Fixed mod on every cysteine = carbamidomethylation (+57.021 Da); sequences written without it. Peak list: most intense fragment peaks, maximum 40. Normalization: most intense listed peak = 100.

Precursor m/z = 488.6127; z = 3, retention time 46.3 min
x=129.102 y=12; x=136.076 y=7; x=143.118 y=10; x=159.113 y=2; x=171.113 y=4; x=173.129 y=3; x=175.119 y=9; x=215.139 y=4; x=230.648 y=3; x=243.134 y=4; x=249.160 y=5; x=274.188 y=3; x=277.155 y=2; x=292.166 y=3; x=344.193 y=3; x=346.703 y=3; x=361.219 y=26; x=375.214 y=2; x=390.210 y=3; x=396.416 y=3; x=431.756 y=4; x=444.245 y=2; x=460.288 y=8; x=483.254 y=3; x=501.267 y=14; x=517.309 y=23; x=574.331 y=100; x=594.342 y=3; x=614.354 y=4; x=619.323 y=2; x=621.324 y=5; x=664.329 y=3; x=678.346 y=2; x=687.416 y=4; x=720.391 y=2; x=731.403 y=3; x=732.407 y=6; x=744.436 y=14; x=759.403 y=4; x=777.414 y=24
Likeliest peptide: LYKDTVGIGGVSVR (confidence 99%)
Organism: Candida albicans; Measured neutral mass: 1462.816 Da; Residues whose order the peaks leave open: L1-Y2, K3-T5
Labelled peaks:
y1: 175.119
y2: 274.188
y3: 361.219
y4: 460.288
y4^2+: 230.648
y5: 517.309
y6: 574.331
y7: 687.416
y8: 744.436
y12^2+: 594.342
b2: 277.155
b5: 621.324
b6: 720.391
b7: 777.414
y3-NH3: 344.193
b7-H2O: 759.403
a2: 249.160
internal GI-CO: 143.118
internal GI: 171.113
internal YK: 292.166
internal KDTV: 444.245
immonium Y: 136.076

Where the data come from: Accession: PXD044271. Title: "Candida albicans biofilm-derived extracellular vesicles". Organism of origin: Candida albicans. The sample: strain: SC5314; material: biofilm-derived extracellular vesicles; medium: RPMI 1640 with HEPES; time: 48 h biofilm growth. Digestion was done with trypsin. Mass spectrometer used: Q Exactive HF.